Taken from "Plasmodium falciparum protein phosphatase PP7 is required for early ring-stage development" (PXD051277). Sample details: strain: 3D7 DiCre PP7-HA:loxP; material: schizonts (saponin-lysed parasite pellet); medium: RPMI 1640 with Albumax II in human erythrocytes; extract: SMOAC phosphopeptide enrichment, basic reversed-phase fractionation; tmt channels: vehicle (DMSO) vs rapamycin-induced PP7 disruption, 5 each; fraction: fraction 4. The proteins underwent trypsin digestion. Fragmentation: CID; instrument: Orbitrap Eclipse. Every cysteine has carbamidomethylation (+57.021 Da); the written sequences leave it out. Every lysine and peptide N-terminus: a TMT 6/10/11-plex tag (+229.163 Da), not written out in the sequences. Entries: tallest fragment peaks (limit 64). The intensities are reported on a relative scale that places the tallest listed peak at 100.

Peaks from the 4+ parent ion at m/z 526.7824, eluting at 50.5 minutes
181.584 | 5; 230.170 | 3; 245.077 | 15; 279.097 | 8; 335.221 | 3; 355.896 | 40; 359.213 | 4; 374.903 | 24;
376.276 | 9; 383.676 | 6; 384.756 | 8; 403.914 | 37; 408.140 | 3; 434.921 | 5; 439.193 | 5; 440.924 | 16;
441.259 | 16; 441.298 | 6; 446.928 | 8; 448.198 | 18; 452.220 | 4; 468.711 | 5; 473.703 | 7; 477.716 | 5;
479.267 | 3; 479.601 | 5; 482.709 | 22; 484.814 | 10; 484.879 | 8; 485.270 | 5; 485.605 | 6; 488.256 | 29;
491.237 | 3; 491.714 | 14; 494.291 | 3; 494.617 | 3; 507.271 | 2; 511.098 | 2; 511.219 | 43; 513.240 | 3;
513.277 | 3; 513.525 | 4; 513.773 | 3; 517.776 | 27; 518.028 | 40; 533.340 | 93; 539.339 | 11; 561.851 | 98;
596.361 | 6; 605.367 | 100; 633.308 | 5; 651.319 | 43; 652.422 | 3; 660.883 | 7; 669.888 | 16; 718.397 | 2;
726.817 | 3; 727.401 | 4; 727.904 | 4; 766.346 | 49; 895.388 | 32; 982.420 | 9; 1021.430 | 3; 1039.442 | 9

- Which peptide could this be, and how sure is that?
  EEYDESGPSIVHRK, probability 0.99

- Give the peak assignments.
  230.17 [intact tag], 245.08 [internal DE], 279.10 [internal YD], 335.22 [y3++], 355.90 [y7+++], 359.21 [b1+], 374.90 [y8+++], 376.28 [y1+], 384.76 [y4++], 403.91 [y9+++], 408.14 [internal EYD], 441.30 [y5++], 446.93 [y10+++], 484.81 [y6++], 485.27 [y11+++], 485.61 [y11+++ iso1], 488.26 [b2+], 533.34 [y7++], 561.85 [y8++], 596.36 [y9-H2O++], 605.37 [y9++], 633.31 [b3-H2O+], 651.32 [b3+], 660.88 [y10-H2O++], 669.89 [y10++], 718.40 [y11-H2O++], 727.40 [y11++], 727.90 [y11++ iso1], 766.35 [b4+], 895.39 [b5+], 982.42 [b6+], 1021.43 [b7-H2O+], 1039.44 [b7+]

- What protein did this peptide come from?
  Actin-1 (ACT1, Q8I4X0), residues 361 to 374.

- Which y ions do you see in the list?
  y1, y3, y4, y5, y6, y7, y8, y9, y10 and y11.

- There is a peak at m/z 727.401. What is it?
  For m/z 727.401, the assignment is y11++: the last 11 residues (DESGPSIVHRK), charge 2+.